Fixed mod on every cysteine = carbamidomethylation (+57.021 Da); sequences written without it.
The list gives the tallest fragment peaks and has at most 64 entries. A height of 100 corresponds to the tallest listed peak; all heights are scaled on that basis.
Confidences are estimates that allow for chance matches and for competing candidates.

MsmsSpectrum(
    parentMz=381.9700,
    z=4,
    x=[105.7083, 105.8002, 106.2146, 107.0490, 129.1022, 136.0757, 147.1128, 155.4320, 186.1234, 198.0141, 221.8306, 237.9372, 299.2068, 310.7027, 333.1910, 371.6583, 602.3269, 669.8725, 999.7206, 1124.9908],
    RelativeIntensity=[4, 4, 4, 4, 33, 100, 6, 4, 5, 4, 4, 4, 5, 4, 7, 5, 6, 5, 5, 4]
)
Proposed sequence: YYKGIGKLPATWK - probable
Chemical formula: C75H113N17O17
Bonds covered: 3 of 12
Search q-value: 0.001
Organism: Nitrososphaera viennensis
Order not fixed by the main ion series: Y1-L8, P9-T11
Peaks accounted for:
ion	m/z
y1-18	129.10
immonium Y	136.08
y1	147.11
int(KG)	186.12
int(KGI)	299.21
y2	333.19
y5	602.33

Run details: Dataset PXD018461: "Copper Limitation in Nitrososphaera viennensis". The sample analysed here came from Nitrososphaera viennensis EN76. The sample: strain: EN76; material: cells; treatment: copper limitation (TETA chelator); time: 13 days; extract: TRIzol protein extract. The enzyme used for digestion was trypsin. The measurements were made on Q Exactive Plus. Fragment peaks have been charge-reduced to 1+ wherever their charge could be determined.